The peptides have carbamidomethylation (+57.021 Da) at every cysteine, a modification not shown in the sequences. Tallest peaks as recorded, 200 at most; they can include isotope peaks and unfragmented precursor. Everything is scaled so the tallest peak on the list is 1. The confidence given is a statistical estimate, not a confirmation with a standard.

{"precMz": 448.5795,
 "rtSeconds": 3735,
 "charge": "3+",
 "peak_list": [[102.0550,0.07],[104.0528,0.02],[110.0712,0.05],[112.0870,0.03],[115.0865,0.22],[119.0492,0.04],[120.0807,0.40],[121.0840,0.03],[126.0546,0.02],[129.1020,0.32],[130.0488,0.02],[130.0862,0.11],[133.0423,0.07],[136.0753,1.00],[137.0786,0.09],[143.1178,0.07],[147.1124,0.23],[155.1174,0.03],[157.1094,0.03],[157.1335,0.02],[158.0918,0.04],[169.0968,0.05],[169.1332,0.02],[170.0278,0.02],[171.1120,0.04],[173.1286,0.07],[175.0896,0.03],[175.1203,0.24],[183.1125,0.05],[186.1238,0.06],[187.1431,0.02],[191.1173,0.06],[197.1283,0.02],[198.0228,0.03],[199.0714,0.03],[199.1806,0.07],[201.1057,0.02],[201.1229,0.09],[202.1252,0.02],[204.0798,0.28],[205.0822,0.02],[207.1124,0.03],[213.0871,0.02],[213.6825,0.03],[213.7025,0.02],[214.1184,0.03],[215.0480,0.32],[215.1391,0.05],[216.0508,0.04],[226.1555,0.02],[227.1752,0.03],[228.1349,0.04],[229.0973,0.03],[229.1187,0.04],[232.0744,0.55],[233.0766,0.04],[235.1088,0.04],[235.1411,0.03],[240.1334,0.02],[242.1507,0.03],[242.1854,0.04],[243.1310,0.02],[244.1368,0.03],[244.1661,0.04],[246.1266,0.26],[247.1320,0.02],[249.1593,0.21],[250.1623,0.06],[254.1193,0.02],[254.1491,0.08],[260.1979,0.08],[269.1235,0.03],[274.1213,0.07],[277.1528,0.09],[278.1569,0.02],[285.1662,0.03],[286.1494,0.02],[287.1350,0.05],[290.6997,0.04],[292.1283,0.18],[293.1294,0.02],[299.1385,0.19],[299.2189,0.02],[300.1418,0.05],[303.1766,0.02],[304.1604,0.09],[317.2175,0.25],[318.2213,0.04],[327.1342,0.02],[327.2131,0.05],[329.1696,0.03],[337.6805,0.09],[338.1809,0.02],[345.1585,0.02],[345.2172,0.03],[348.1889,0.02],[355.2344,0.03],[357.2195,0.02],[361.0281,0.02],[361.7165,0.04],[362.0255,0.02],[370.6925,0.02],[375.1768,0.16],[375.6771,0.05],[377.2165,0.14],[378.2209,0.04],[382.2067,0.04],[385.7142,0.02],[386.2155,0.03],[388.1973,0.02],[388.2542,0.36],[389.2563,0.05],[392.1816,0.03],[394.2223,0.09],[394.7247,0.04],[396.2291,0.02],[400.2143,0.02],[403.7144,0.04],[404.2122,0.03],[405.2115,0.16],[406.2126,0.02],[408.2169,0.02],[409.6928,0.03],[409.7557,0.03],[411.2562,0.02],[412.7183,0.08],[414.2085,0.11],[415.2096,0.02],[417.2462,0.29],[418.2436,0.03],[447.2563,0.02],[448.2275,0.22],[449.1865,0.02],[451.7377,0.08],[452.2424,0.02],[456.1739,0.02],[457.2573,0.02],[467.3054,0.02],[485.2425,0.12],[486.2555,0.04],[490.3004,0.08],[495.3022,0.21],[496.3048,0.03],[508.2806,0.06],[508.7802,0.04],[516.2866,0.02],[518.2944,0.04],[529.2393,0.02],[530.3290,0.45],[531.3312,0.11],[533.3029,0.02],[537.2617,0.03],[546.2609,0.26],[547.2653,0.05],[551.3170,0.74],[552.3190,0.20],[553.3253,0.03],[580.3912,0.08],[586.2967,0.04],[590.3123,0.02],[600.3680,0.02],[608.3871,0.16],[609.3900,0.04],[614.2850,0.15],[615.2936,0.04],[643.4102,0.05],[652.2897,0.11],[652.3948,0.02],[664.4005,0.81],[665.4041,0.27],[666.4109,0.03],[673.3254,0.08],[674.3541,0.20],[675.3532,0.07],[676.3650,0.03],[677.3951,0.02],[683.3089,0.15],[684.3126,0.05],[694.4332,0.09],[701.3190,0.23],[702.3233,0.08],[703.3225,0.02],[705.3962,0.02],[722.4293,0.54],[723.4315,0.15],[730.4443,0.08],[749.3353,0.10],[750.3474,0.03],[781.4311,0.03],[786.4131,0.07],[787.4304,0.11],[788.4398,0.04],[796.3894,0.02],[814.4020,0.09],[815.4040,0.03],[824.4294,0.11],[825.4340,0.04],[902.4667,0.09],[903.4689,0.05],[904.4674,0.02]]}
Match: RQEAESILLER [0.99]
Elemental formula: C56H98N18O20 | From protein: Growth factor receptor-bound protein 2 (DPMN_030915, A0A9D4RHJ1) | Position in protein: 67-77 | Observed mass: 1342.717 Da | Order not fixed by the main ion series: R1-Q2
Labelled peaks:
530.3290  y4
417.2462  y3
175.1203  y1
701.3190  b6
299.1385  b5-NH3^2
683.3089  b6-H2O
614.2850  b5
485.2425  b4
414.2085  b3
531.3312  y4 isotope
814.4020  b7
304.1604  y2
702.3233  b6 isotope
730.4443  y6
673.3254  a6
786.4131  a7
102.0550  Imm-E
643.4102  y5
684.3126  b6-H2O isotope
287.1350  y2-NH3
615.2936  b5 isotope
158.0918  y1-NH3
586.2967  a5
815.4040  b7 isotope
386.2155  a3
157.1094  y1-H2O
285.1662  b2
112.0870  Imm-R-NH3
457.2573  y8-NH3^2
796.3894  b7-H2O
415.2096  b3 isotope
703.3225  b6 2nd isotope
400.2143  y3-NH3
286.1494  y2-H2O

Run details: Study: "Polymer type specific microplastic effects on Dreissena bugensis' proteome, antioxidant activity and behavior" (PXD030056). The sample under study is from Dreissena rostriformis bugensis. Sample conditions: material: digestive gland. Digestion enzyme: trypsin. The experiment used Q Exactive HF-X as its mass spectrometer.